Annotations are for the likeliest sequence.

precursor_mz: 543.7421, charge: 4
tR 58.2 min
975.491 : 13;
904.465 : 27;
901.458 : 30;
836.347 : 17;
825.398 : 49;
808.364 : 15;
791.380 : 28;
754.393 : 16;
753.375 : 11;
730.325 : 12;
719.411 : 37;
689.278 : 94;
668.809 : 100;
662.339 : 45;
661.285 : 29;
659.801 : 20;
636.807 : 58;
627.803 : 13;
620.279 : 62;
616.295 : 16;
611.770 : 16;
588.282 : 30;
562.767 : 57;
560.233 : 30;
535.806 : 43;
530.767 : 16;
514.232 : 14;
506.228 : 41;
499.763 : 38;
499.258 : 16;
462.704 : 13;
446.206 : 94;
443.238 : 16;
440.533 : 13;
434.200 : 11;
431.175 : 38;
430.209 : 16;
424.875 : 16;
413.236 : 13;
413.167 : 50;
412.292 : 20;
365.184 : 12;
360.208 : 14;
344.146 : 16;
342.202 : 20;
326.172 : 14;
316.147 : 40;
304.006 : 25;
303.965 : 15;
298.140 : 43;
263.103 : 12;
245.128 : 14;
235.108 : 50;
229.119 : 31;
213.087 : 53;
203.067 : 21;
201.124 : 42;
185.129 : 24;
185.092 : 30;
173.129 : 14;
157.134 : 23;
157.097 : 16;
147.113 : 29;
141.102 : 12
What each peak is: 147.113 y1; 365.184 y3; 616.295 y5; 730.325 y6; 434.200 y7^2; 462.704 y8^2; 506.228 y9^2; 562.767 y10^2; 620.279 y11^2; 668.809 y12^2; 446.206 y12^3; 245.128 b2; 560.233 b5; 689.278 b6; 836.347 b7; 201.124 y2-NH3; 530.767 y10-CH4SO^2; 588.282 y11-CH4SO^2; 611.770 y11-NH3^2; 636.807 y12-CH4SO^2; 659.801 y12-H2O^2; 661.285 a6; 298.140 int. PAE; 316.147 int. DLS; 326.172 int. PDL; 413.167 int. PAED
Sequence: FPAEDEFPDLSGHNNHM(ox)AK
Reliability: 99%
PTMs: oxidation on M17
Elemental formula: C94H134N26O32S
Theoretical neutral mass: 2170.9378 Da
Mass error: +0.7 ppm
Explained intensity: 52%
Bond coverage: 13 of 18
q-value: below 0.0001
Taxon: Bos taurus
Stretches of unproven order: F1-P2, A3-D5, N15-H16, M17-A18

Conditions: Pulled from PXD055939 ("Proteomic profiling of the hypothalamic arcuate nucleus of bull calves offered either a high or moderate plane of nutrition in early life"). The sample comes from Bos taurus. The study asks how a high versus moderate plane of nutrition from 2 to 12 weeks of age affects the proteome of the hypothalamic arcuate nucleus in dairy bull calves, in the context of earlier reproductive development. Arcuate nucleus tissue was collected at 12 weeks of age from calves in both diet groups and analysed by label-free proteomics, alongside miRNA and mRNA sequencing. The proteins had been digested by trypsin. MS/MS on Q Exactive HF, fragmentation by HCD.